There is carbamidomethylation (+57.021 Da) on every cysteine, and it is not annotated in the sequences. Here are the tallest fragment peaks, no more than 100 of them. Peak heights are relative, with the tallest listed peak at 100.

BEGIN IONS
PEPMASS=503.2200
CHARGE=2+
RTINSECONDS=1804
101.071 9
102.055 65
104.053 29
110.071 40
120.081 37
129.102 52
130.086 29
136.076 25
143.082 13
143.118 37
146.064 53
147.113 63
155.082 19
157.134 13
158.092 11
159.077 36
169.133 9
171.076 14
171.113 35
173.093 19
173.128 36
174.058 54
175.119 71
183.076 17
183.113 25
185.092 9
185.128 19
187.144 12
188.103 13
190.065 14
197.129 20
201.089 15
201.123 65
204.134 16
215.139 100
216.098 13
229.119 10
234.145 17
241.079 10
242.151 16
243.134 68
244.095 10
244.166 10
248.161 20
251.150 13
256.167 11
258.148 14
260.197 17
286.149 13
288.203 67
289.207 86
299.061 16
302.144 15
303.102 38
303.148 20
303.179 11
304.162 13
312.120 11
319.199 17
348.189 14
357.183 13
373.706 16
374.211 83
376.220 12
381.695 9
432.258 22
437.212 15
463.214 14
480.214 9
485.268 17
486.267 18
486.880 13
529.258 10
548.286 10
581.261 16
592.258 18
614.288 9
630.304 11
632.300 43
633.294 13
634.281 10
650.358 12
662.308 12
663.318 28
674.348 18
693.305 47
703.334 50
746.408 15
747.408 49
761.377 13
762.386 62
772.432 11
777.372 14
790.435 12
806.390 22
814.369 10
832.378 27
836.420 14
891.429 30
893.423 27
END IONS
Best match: (+42.01)-MEAEEAQR (prob. 0.99)
Calculated mass: 1004.4233 Da
Error: +2.1 ppm
Share of listed intensity explained: 23%
Bonds covered: 6 of 7
Residues the ladder does not order: none
Fragment matches:
101.071 Imm-Q
102.055 Imm-E
104.053 Imm-M
146.064 a1+
158.092 y1-NH3+
174.058 b1+
175.119 y1+
286.149 y2-NH3+
303.102 b2+
303.179 y2+
357.183 y3-NH3+
374.211 y3+
614.288 y5-H2O+
632.300 y5+
703.334 y6+
814.369 y7-H2O+
832.378 y7+

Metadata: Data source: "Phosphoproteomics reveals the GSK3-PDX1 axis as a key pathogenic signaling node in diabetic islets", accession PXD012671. The study's record names Homo sapiens and Mus musculus. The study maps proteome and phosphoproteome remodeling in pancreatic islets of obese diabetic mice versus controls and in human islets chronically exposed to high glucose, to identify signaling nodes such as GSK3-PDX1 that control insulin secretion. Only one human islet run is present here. Experimental condition: material: pancreatic islets. The digestion used trypsin. The spectra come from Q Exactive, and fragmentation was by HCD.